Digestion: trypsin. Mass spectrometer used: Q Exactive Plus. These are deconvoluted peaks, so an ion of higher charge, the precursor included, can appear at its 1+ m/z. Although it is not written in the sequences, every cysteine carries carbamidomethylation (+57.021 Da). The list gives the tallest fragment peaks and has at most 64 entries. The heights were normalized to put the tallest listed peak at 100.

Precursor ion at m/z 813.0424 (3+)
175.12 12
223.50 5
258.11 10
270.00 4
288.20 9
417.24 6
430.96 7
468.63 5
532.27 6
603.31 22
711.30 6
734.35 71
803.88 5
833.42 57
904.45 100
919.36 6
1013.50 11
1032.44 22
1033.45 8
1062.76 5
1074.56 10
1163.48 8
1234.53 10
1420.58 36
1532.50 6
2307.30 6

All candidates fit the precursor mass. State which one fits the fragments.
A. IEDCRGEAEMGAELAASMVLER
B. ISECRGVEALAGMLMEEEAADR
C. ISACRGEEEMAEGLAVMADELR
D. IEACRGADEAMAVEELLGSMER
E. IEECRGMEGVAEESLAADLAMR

C, that is, ISACRGEEEMAEGLAVMADELR. Matched ions (b and y): 2 for A, 1 for B, 13 for C, 2 for D and 1 for E.

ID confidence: near certain, 99%
Identified fragments: 175.12 (y_1), 258.11 (int AEG), 288.20 (y_2), 417.24 (y_3), 532.27 (y_4), 603.31 (y_5), 734.35 (y_6), 833.42 (y_7), 904.45 (y_8), 1032.44 (b_9), 1074.56 (y_10), 1163.48 (b_10), 1234.53 (b_11), 1420.58 (b_13)